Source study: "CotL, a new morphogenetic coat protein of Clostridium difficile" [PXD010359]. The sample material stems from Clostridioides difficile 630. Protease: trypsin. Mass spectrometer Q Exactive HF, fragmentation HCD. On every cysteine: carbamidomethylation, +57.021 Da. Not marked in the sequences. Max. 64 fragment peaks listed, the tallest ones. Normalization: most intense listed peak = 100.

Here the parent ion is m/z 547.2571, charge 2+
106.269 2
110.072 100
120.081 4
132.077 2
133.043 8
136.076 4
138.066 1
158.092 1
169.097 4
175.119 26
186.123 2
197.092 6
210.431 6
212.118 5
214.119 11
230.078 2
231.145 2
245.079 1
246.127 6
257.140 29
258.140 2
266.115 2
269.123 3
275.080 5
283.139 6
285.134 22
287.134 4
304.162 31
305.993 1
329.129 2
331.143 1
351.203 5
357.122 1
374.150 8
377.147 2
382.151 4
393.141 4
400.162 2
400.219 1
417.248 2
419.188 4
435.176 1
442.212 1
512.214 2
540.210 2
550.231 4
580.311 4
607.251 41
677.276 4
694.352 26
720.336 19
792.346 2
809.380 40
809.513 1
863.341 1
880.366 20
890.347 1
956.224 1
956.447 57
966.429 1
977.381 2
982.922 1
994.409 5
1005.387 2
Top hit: HFDNYIER, 0.99
Calculated mass: 1092.4989 Da; Mass error: +0.7 ppm; Intensity explained: 64%; Backbone bonds with an ion: 7 of 7; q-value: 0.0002; Stretches of unproven order: none
Peak annotations:
106.269 2 ?
110.072 100 imm H
120.081 4 imm F
132.077 2 ?
133.043 8 ?
136.076 4 imm Y
138.066 1 ?
158.092 1 y1-NH3
169.097 4 ?
175.119 26 y1
186.123 2 ?
197.092 6 ?
210.431 6 ?
212.118 5 ?
214.119 11 ?
230.078 2 int(DN)
231.145 2 ?
245.079 1 ?
246.127 6 ?
257.140 29 a2
258.140 2 ?
266.115 2 ?
269.123 3 ?
275.080 5 ?
283.139 6 ?
285.134 22 b2
287.134 4 y2-NH3
304.162 31 y2
305.993 1 ?
329.129 2 ?
331.143 1 ?
351.203 5 ?
357.122 1 ?
374.150 8 ?
377.147 2 int(FDN)
382.151 4 b3-H2O
393.141 4 int(DNY)
400.162 2 b3
400.219 1 y3-NH3
417.248 2 y3
419.188 4 ?
435.176 1 ?
442.212 1 ?
512.214 2 ?
540.210 2 int(FDNY)
550.231 4 ?
580.311 4 y4
607.251 41 ?
677.276 4 ?
694.352 26 y5
720.336 19 ?
792.346 2 y6-NH3
809.380 40 y6
809.513 1 ?
863.341 1 ?
880.366 20 ?
890.347 1 ?
956.224 1 ?
956.447 57 y7
966.429 1 ?
977.381 2 ?
982.922 1 ?
994.409 5 ?
1005.387 2 ?
Apparently also in the isolation window: VNCLGMDER (2+), giving 214.119 b2 | 374.150 b3 | 419.188 y3 | 550.231 y4 | 607.251 y5 | 720.336 y6 | 880.366 y7 | 994.409 y8